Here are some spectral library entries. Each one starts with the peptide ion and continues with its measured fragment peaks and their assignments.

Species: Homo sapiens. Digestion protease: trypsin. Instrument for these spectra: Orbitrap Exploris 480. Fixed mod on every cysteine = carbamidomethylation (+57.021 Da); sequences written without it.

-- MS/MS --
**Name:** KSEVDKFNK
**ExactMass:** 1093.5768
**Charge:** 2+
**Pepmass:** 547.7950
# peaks
101.071  53
101.108  81 a1
102.055  34 imm. E
120.081  60 imm. F
127.087  175
129.102  1000 y1-18
130.087  71 y1-17
147.113  123 y1
155.082  79
159.076  38
171.113  23
175.119  61
187.072  34
198.124  57 b2-18
199.106  37 b2-17
209.093  23
216.134  58 b2
217.081  51 int. SE
226.119  98
226.255  41
244.129  120 y2-17
248.070  26
261.156  125 y2
343.199  28 int. VDK
345.186  30
376.128  44
391.199  40 y3-17
408.225  93 y3
420.251  23
431.173  34
444.245  26 b4
447.164  52
472.251  24
474.742  32 b8(2+)
483.749  81 y8(2+)
530.279  45
536.321  99 y4
538.791  86 precursor-18(2+)
539.286  154 precursor-17(2+)
541.264  25 b5-18
542.253  25
559.273  88 b5
613.308  28
634.321  27 y5-17
651.346  84 y5
663.835  23
687.367  42 b6
688.334  59
706.342  124
714.356  24
733.376  26
742.368  36
750.413  98 y6
816.425  56 b7-18
820.380  39
821.375  40
834.439  35 b7
861.452  29 y7-18
862.441  32
879.458  121 y7
931.461  54 b8-17
948.481  104 b8
949.465  122 y8-17
966.489  460 y8
Probability correct: 99%

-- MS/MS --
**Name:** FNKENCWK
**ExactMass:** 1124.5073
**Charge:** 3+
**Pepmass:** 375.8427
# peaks
103.054  33
110.071  45
120.081  1000 imm. F
127.087  16
129.102  211 y1-18
130.065  26
130.086  57 y1-17
132.079  13
133.043  19 imm. C(cam)
143.081  15
147.113  85 y1
159.092  80 imm. W
165.102  15
167.082  12
169.097  16
171.076  21
175.119  19
177.102  71
184.108  25
186.124  61
198.124  13
209.092  65
214.118  12
217.098  21
226.118  38
226.256  18
240.134  13 int. KE-18
244.167  26
245.092  11 b2-17
258.144  17 int. KE
262.119  13 b2
268.129  13
272.645  69
273.147  120
288.170  12
303.177  12
319.123  18
328.166  15
333.191  40 y2
355.159  14
374.215  22
404.123  17 int. ENC
422.237  12
424.189  24 y6-17(2+)
429.183  11
431.237  38
432.239  38
432.705  49 y6(2+)
437.698  82
463.696  14
472.207  14
472.701  26
481.213  40 y7-17(2+)
489.727  35 y7(2+)
493.221  36 y3
519.255  16 b4
536.284  33
544.280  26
545.288  57
607.267  46 y4
645.334  30
718.301  25 y5-18
719.293  16
736.306  99 y5
Probability correct: 99%

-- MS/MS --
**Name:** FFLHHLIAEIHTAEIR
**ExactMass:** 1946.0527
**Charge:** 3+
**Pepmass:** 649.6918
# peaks
101.071  75
102.055  148 imm. E
110.071  712 imm. H
120.080  1000 imm. F
129.102  307
133.061  184
136.075  309
147.112  116
157.132  76
166.061  62
172.071  69
173.055  152
175.118  134 y1
183.149  69
190.082  109
201.123  118
223.154  121 int. LH-28
226.118  145
230.112  73
249.159  91
251.149  220 int. LH
267.147  176 a2
275.125  67 int. HH
288.202  230 y2
295.143  142 b2
354.695  66 y6-18(2+)
363.697  191 y6(2+)
390.185  69
452.555  117
461.885  130
485.566  137
485.901  150
488.278  95 y4
503.267  65
509.256  90
518.593  86
589.329  275 y5
682.347  87 b5
691.330  91
701.893  117 y12(2+)
726.387  243 y6
727.843  213
728.357  77
763.385  92
777.380  243
795.423  131 b6
836.911  71
839.464  92 y7
850.911  133
851.425  171
879.418  73
908.500  74 b7
932.446  100
960.956  513
968.498  64 y8
1005.534  64
1020.504  135
1020.987  81
1034.497  257
1039.557  160 y9
1108.598  131 b9
1109.586  113
1152.629  124 y10
1265.705  62 y11
Probability correct: 99%

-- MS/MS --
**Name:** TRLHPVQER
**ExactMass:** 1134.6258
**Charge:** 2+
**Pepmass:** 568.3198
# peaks
101.071  159 imm. Q
110.071  318 imm. H
112.087  122 imm. R-17
113.071  68
115.087  51
129.066  170
143.082  51
155.082  57
158.093  76 y1-17
171.077  43
175.119  757 y1
199.109  47
223.119  56
223.156  71 int. LH-28
226.257  59
241.130  384 b2-17
251.150  62 int. LH
258.109  50 int. QE
258.156  234 b2
287.135  43 y2-17
325.188  63 int. PVQ
328.161  48
338.717  125
360.163  106
371.241  61 b3
383.204  106 y6(2+)
397.184  59
415.195  66 y3-17
416.745  81 b7(2+)
432.222  49 y3
439.749  47 y7(2+)
463.282  103
481.266  42 b8(2+)
491.274  147 b4-17
508.299  402 b4
509.296  113
517.799  105 y8(2+)
537.796  81
546.308  531
550.804  61
551.298  67
559.313  108 precursor-18(2+)
559.809  628 precursor-17(2+)
611.316  137 y5-17
626.805  183
628.343  1000 y5
655.316  124
658.804  72
676.426  102 a6
704.422  158 b6
719.314  63
719.839  100
755.354  102
765.400  321 y6
766.414  103
832.480  104 b7
878.484  496 y7
933.526  192 a8
955.458  73
961.524  277 b8
978.545  65
979.541  128
980.529  62
983.459  44
Probability correct: 95%